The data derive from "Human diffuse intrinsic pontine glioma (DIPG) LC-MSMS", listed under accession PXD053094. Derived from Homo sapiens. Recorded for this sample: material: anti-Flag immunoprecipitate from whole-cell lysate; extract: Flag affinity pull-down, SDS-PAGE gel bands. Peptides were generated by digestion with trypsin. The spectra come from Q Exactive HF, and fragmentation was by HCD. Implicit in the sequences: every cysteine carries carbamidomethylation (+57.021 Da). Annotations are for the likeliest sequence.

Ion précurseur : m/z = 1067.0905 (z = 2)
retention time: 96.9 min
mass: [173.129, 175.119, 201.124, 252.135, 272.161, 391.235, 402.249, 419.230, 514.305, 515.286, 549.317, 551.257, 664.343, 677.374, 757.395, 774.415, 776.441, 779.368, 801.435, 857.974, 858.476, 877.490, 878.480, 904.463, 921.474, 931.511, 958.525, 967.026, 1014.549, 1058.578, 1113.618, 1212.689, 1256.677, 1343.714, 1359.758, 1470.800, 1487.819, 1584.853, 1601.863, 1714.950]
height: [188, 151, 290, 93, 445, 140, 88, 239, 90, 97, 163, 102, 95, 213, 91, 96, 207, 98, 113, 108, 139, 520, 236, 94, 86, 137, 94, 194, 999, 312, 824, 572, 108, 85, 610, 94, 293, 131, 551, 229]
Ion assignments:
- 175.119: y1
- 402.249: y3
- 549.317: y4
- 677.374: y5
- 776.441: y6
- 877.490: y7
- 1014.549: y8
- 1113.618: y9
- 1212.689: y10
- 1359.758: y11
- 1487.819: y12
- 1601.863: y13
- 801.435: y13 2+
- 1714.950: y14
- 857.974: y14 2+
- 931.511: y15 2+
- 967.026: y16 2+
- 201.124: b2
- 272.161: b3
- 419.230: b4
- 774.415: b7
- 921.474: b8
- 1256.677: b11
- 1584.853: b14
- 1470.800: y12-NH3
- 958.525: y16-NH3 2+
- 514.305: b5-H2O
- 757.395: b7-NH3
- 904.463: b8-NH3
- 173.129: a2
- 391.235: a4
- 1058.578: precursor-NH3 2+
- 858.476: y14 2+ 13C
Peptide call: TVAFLNQFVVHTVQFLNR
Match probability: 0.99
Other candidates: none
Modifications: none; Elemental formula: C100H153N27O25; Taxon: Homo sapiens; Residues whose order the peaks leave open: T1-V2, L16-N17